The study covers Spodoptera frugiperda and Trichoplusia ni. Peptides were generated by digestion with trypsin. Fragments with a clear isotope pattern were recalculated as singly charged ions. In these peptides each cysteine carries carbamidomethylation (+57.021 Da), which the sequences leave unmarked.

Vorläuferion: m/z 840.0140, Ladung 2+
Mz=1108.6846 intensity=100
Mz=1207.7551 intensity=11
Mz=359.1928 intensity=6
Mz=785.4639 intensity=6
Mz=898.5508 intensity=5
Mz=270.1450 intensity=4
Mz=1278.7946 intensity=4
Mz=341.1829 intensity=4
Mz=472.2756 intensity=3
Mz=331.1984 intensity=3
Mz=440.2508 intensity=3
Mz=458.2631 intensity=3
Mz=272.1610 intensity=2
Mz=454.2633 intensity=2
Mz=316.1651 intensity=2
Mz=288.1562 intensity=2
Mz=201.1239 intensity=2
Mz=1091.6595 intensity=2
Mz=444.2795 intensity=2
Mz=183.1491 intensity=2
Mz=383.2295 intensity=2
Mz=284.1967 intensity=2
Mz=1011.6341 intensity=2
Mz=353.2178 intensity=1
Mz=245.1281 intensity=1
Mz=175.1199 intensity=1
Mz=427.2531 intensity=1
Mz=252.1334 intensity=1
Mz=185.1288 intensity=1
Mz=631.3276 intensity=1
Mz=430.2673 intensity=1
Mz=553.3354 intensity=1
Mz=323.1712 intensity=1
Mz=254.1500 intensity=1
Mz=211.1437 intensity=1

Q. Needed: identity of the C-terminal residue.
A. Arginine, R.

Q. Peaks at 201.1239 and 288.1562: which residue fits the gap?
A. They sit 87.0323 apart, and that matches serine (S) (residue mass 87.0320).

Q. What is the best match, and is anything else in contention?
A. LSSLAVPIIGNVNILR (99%)

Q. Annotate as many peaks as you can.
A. 175.1199 y1; 183.1491 PI-CO internal; 185.1288 LA internal; 201.1239 b2; 211.1437 PI internal; 254.1500 SLA-H2O internal; 270.1450 b3-H2O; 272.1610 SLA internal; 284.1967 LAV internal; 288.1562 b3; 359.1928 SSLA internal; 383.2295 b4-H2O; 444.2795 a5; 454.2633 b5-H2O; 472.2756 b5; 553.3354 b6-H2O; 785.4639 y7; 898.5508 y8; 1011.6341 y9; 1091.6595 y10-NH3; 1108.6846 y10; 1207.7551 y11; 1278.7946 y12

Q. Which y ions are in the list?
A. y1, y7, y8, y9, y10, y11 and y12.